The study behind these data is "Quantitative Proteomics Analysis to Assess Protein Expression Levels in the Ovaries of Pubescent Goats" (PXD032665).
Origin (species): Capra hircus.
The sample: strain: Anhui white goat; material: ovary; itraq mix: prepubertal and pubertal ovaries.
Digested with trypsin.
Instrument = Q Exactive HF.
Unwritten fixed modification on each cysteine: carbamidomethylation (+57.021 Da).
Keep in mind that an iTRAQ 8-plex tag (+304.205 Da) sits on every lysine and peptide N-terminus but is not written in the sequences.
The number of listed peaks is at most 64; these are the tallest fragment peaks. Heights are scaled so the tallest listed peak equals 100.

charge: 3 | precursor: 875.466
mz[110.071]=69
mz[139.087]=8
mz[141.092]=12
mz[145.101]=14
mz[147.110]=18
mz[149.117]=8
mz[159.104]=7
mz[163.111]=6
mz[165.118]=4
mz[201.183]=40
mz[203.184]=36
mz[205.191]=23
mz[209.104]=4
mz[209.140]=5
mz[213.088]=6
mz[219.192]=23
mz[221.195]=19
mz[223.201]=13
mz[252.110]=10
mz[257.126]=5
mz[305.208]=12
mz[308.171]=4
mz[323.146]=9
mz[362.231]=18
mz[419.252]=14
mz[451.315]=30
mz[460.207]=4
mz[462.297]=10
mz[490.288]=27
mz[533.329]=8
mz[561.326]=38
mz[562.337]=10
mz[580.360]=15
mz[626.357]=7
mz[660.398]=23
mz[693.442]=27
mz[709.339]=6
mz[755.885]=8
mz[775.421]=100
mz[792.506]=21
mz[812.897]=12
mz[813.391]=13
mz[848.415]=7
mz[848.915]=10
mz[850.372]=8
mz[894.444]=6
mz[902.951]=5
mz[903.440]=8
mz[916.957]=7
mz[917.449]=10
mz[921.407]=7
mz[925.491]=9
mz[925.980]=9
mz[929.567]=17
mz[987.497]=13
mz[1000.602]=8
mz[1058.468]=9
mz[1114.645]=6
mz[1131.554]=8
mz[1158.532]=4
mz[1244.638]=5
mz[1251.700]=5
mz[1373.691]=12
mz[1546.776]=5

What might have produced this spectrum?
GGAAVDPDSGLEHNAHVLEK
Confidence in the match: very strong
Competing matches: none

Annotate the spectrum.
110.071 (immonium H); 209.104 (int. AH); 213.088 (int. DP); 252.110 (int. HN); 308.171 (int. AHV); 323.146 (int. HNA); 362.231 (b1); 419.252 (b2); 451.315 (y1); 462.297 (a3); 490.288 (b3); 533.329 (a4); 561.326 (b4); 580.360 (y2); 626.357 (y8^2); 660.398 (b5); 693.442 (y3); 755.885 (b13^2); 775.421 (b6); 792.506 (y4); 812.897 (b14^2); 848.415 (b15^2); 848.915 (b15^2+i); 916.957 (b16^2); 925.491 (y14^2); 929.567 (y5); 987.497 (b8); 1000.602 (y6); 1114.645 (y7); 1131.554 (b10); 1244.638 (b11); 1251.700 (y8); 1373.691 (b12)

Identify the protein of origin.
Poly [ADP-ribose] polymerase (PARP1, A0A452F3P4), residues 531 to 550; the same sequence is also encoded elsewhere (other genes: 5).

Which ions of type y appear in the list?
y1, y2, y3, y4, y5, y6, y7, y8 and y14.